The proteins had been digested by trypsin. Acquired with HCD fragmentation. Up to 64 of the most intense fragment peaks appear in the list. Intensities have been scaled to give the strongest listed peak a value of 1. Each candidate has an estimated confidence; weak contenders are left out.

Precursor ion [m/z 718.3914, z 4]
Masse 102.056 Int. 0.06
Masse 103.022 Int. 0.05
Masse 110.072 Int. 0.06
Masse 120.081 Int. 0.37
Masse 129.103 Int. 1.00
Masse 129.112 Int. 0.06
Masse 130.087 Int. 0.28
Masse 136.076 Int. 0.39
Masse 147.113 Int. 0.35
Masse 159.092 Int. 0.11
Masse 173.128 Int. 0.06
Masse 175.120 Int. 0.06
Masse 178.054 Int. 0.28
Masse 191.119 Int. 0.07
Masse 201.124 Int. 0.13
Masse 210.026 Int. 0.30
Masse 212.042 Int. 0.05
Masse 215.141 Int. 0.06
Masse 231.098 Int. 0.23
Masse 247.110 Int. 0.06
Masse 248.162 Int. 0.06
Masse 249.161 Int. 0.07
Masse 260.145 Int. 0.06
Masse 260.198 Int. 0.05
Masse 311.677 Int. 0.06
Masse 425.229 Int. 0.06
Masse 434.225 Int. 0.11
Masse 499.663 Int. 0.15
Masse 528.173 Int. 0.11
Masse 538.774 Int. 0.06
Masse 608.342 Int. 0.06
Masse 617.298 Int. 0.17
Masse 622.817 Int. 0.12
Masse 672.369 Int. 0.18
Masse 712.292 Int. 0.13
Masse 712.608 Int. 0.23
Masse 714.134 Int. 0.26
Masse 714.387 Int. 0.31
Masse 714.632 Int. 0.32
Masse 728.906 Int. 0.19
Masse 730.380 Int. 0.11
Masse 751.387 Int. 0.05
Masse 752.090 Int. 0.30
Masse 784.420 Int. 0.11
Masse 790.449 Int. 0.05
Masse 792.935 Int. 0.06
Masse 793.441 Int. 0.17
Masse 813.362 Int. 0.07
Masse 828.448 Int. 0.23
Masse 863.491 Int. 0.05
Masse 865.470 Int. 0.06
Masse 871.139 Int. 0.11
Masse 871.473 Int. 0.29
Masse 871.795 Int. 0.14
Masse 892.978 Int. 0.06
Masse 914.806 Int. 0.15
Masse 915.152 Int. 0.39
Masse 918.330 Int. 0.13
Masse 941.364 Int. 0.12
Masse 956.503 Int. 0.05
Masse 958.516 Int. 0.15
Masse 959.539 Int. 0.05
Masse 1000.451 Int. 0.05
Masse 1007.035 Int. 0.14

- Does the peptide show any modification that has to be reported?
  The answer is no.

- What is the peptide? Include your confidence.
  KMEIDLKDLEAQIEAANKARDEVIK
Reliability: confident, 99%

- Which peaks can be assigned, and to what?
  102.056 = Imm-E; 129.103 = y1-H2O; 129.112 = Imm-R; 130.087 = y1-NH3; 147.113 = y1; 260.145 = b2; 260.198 = y2; 617.298 = b5; 672.369 = y12^2+; 714.134 = prec-NH3^4+; 714.387 = y19^3+; 728.906 = y13^2+; 730.380 = b6; 752.090 = y20^3+; 784.420 = y14-NH3^2+; 792.935 = y14^2+; 828.448 = y15^2+; 871.139 = y23^3+; 871.473 = y23^3+ iso1; 892.978 = y16^2+; 914.806 = y24^3+; 1007.035 = y18^2+